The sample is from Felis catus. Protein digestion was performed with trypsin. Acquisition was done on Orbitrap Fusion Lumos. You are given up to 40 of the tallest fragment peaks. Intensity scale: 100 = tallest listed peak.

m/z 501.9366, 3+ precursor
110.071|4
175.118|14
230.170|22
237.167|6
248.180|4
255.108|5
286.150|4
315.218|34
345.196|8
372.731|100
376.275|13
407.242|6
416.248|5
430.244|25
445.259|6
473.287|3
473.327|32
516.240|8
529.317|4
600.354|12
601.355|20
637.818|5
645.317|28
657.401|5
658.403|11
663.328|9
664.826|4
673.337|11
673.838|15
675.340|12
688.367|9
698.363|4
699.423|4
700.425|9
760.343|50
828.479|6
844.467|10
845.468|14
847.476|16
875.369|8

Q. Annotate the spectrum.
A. 376.275 y1 +K(+229.16), 473.327 y2 +P, 237.167 y2(2+), 315.218 y3(2+) +R, 372.731 y4(2+) +D, 430.244 y5(2+) +N(+0.98), 416.248 b1 +(+229.16)-W, 645.317 b3 +ND, 760.343 b4 +N(+0.98), 875.369 b5 +D, 516.240 b6(2+) +R, 230.170 tag ion

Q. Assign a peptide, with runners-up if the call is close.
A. (+229.16)-WNDN(+0.98)DRPK(+229.16)
ID confidence: 0.99

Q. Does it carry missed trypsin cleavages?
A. No.

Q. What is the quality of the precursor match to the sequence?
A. The theoretical value, m/z 501.9367, yields a relative error of -0.2 ppm.

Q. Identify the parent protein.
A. medium-chain acyl-CoA ligase (ACSM1, A0ABI7Z394), residues 40 to 47.

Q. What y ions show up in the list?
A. y1, y2, y3, y4 and y5.